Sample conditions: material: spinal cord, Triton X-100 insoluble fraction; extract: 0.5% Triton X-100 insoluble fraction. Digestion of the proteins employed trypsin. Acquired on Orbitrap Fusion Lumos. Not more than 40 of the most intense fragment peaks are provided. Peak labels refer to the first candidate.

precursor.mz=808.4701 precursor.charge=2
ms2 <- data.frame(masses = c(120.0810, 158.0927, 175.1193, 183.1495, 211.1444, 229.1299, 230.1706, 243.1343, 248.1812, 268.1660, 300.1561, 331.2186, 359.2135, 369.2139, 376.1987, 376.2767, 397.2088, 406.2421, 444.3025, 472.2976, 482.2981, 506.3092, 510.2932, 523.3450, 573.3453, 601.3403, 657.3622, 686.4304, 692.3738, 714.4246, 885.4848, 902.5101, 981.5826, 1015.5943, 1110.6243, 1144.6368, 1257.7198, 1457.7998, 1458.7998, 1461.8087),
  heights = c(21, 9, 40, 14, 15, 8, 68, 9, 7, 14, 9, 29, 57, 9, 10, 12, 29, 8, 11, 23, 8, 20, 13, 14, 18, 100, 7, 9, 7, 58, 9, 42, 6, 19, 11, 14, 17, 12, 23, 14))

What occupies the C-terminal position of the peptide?
R, arginine.

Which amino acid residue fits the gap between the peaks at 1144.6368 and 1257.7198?
It works out to 113.0830, which fits leucine or isoleucine (L/I) (residue mass 113.0841).

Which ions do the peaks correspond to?
  175.1193 y1
  506.3092 y4
  692.3738 y6
  902.5101 y8
  1015.5943 y9
  1144.6368 y10
  1257.7198 y11
  359.2135 b1
  472.2976 b2
  601.3403 b3
  714.4246 b4
  981.5826 b7
  1110.6243 b8
  158.0927 y1-NH3
  229.1299 y2-NH3
  376.1987 y3-NH3
  885.4848 y8-NH3
  331.2186 a1
  444.3025 a2
  573.3453 a3
  686.4304 a4
  183.1495 internal IP-CO
  211.1444 internal IP
  243.1343 internal IE
  268.1660 internal PLG
  300.1561 internal LGE
  397.2088 internal PLGE
  510.2932 internal PLGEL
  657.3622 internal PLGELF
  120.0810 Imm-F
  230.1706 cleaved tag

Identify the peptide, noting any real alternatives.
  (tmt)-EIEIPLGELFAR - confident